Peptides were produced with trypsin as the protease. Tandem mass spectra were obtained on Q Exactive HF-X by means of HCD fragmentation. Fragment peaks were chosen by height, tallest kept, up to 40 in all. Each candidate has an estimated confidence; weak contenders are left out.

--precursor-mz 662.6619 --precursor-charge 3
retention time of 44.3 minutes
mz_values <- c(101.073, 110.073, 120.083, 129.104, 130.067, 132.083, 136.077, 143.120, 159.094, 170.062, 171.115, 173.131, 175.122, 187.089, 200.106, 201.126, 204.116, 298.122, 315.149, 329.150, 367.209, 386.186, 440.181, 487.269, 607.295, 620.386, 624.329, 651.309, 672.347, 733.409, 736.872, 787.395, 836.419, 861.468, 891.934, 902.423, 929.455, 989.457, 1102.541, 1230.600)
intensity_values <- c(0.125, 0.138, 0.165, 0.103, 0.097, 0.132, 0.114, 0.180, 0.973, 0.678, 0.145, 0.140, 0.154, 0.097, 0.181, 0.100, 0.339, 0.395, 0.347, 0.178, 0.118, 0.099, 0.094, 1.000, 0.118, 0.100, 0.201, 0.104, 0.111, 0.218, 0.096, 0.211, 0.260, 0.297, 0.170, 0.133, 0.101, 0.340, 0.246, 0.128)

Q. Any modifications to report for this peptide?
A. Modifications to report: none.

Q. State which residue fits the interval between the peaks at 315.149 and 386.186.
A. The residue matching the gap of 71.037 is alanine (A), residue mass 71.037.

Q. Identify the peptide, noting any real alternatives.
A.
  WQAQELQLSDYHPSQR: confident

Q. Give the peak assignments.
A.
immonium Q: 101.073
immonium H: 110.073
immonium Y: 136.077
immonium W: 159.094
int LS-CO: 173.131
y1: 175.122
int QA: 200.106
int LS: 201.126
b2-NH3: 298.122
b2: 315.149
int AQE: 329.150
b3: 386.186
y4: 487.269
y5: 624.329
y11++: 672.347
y12++: 736.872
y6: 787.395
y14++: 836.419
y15-NH3++: 891.934
y7: 902.423
y8: 989.457
y9: 1102.541
y10: 1230.600